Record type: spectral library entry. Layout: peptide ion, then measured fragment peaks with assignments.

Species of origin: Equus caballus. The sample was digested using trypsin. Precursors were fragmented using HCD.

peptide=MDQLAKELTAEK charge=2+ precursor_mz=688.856
143.118  29,
147.113  100 "y(1)",
175.119  70,
190.053  47,
200.140  12 "internal AK",
215.139  28 "internal LT",
223.155  35,
234.145  14,
240.135  26,
244.093  42 "internal DQ",
247.075  40 "b(2)",
251.151  30,
258.145  54 "y(2)-H2O",
276.155  11 "y(2)",
298.102  12,
345.176  11,
347.193  23 "y(3)",
357.179  11 "internal DQL",
362.103  51,
375.133  75 "b(3)",
448.238  28 "y(4)",
543.310  12 "y(5)-H2O",
553.298  12,
557.817  14,
561.320  27 "y(5)",
623.338  11 "y(11)^2",
739.416  22,
789.428  33,
818.467  37 "y(7)",
819.457  16,
889.507  58 "y(8)",
901.516  12,
902.514  16,
942.498  11,
943.511  30,
979.485  15,
1002.578  13 "y(9)",
1014.585  15,
1126.542  52,
1187.635  11
Conf.: near certain, 99%